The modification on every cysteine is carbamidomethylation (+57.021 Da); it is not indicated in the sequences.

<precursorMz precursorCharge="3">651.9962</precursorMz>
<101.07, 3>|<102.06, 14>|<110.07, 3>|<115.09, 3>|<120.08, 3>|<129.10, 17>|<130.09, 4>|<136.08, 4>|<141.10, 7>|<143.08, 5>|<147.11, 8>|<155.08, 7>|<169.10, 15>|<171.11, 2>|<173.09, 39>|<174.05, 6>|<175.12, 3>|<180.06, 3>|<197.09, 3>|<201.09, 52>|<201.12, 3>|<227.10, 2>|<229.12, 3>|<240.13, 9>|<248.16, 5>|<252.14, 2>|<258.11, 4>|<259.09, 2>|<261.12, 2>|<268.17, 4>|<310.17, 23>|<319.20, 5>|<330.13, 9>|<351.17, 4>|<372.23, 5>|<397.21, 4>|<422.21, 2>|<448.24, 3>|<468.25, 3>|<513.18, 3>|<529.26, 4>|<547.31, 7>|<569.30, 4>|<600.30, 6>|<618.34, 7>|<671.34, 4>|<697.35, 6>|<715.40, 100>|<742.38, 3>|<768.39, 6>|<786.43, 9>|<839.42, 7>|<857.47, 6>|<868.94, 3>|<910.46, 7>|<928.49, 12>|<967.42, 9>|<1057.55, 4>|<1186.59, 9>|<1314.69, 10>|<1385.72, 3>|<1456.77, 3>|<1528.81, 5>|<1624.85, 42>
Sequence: AEEPAAAKEEAAAPAVEATK (confidence 0.99)
PTMs: none
Chemical formula: C83H136N22O32
Calculated mass: 1952.9691 Da
Error: -1.2 ppm
Share of listed intensity explained: 75%
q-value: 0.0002
From protein: MARCKS-related protein 1-B (marcksl1b, Q6NWH2)
Protein positions: 172-191
Peak labels: 102.06 -> E immonium; 115.09 -> int(AA-CO); 129.10 -> y1-H2O; 130.09 -> y1-NH3; 141.10 -> int(PA-CO); 143.08 -> int(AA); 147.11 -> y1; 169.10 -> int(PA); 171.11 -> int(AV); 173.09 -> a2; 201.09 -> b2; 201.12 -> int(VE-CO); 227.10 -> int(EP); 229.12 -> int(VE); 240.13 -> int(PAA); 248.16 -> y2; 259.09 -> int(EE); 268.17 -> int(PAV); 319.20 -> y3; 330.13 -> b3; 397.21 -> int(PAVE); 448.24 -> y4; 468.25 -> int(PAVEA); 547.31 -> y5; 569.30 -> int(PAVEAT); 618.34 -> y6; 715.40 -> y7; 768.39 -> b8; 786.43 -> y8; 857.47 -> y9; 868.94 -> y18-NH3++; 1057.55 -> y11; 1186.59 -> y12; 1314.69 -> y13; 1385.72 -> y14; 1456.77 -> y15; 1624.85 -> y17

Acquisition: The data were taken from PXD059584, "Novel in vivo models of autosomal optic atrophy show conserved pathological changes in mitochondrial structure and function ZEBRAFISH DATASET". The sample is from Danio rerio. 25 larval heads lysed in LYSE buffer with beads and sonication; iST kit (PreOmics) digestion; C18 nano-LC (Ultimate 3000 RSLCnano) on Q Exactive, HCD; MaxQuant label-free quantification. Sample details: material: larval heads. The digesting enzyme was trypsin. What were the spectra measured on? Q Exactive. The peak lists were processed by MaxQuant, which moves fragments of known charge to their 1+ m/z.